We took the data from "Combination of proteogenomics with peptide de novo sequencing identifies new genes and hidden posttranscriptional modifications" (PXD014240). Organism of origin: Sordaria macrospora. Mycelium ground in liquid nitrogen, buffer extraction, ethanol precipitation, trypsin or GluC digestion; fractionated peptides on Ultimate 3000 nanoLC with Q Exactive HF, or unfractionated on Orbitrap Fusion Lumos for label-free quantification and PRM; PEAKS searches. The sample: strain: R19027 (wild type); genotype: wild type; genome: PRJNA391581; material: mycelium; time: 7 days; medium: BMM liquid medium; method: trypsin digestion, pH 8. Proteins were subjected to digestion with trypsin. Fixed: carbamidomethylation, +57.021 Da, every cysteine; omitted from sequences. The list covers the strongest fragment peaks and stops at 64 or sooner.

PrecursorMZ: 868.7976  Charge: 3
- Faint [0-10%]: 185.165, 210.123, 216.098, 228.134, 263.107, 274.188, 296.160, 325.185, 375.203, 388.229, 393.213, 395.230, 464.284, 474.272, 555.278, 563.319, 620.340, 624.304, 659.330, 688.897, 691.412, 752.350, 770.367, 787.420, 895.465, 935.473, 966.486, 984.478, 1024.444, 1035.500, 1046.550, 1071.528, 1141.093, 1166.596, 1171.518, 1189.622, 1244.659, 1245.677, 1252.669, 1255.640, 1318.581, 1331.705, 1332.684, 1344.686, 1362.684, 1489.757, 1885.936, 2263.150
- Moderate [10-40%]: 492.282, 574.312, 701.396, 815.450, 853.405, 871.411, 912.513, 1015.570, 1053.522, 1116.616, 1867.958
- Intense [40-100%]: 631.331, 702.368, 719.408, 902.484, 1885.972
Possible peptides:
#1 GVAPPPTVPPTTGTSQTLSLAGWNVR, probability 99%
Error: +0.1 ppm | Explained intensity: 70% | Bond coverage: 14 of 25 | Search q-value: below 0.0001 | Protein: Uncharacterized protein (SMACR_03386, A0A8S8ZVD7) | Position in protein: 269-294 | Protein's organism: Sordaria macrospora | Measured neutral mass: 2603.371 Da
Annotated peaks: 210.123 -> b3-H2O, 216.098 -> SQ internal, 228.134 -> b3, 274.188 -> y2, 296.160 -> PPT internal, 325.185 -> b4, 388.229 -> y3, 393.213 -> PPPT internal, 395.230 -> PPTV internal, 492.282 -> PPPTV internal, 555.278 -> PPTTGT internal, 574.312 -> y4, 620.340 -> b7, 631.331 -> y5, 691.412 -> a8, 701.396 -> b8-H2O, 702.368 -> y6, 719.408 -> b8, 815.450 -> y7, 902.484 -> y8, 1015.570 -> y9, 1116.616 -> y10, 1331.705 -> y12, 1867.958 -> y18-H2O, 1885.972 -> y18, 2263.150 -> y22-NH3